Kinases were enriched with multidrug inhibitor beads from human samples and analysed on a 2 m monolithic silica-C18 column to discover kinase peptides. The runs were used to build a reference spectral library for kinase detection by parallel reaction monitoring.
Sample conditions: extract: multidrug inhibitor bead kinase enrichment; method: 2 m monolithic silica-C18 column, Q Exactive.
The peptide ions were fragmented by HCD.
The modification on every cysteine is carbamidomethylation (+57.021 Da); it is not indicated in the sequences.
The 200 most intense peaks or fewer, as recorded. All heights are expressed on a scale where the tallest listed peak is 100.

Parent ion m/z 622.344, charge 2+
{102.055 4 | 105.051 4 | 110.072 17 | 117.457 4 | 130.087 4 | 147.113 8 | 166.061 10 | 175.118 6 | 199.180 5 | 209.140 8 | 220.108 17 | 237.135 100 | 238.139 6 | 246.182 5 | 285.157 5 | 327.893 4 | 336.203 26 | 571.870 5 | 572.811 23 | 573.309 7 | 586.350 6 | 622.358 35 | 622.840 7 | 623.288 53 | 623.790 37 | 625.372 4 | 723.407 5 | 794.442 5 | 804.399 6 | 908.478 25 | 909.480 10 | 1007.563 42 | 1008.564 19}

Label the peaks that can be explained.
147.113: y1
246.182: y2
723.407: y6
794.442: y7
908.478: y8
1007.563: y9
572.811: y10 2+
237.135: b2
336.203: b3
130.087: y1-NH3
209.140: a2
285.157: int(VNA)
110.072: immonium H
238.139: b2 M+1
573.309: y10 2+ M+1
909.480: y8 M+1
1008.564: y9 M+1

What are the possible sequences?
1. VHVNATYVNVK [almost certain, 99%]

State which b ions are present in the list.
b2 and b3.

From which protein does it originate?
Hepatocyte growth factor receptor (MET, P08581), residues 1350 to 1360.

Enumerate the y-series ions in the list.
y1, y2, y6, y7, y8, y9 and y10.

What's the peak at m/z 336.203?
m/z 336.203 = b3; the first 3 residues (VHV), charge 1+.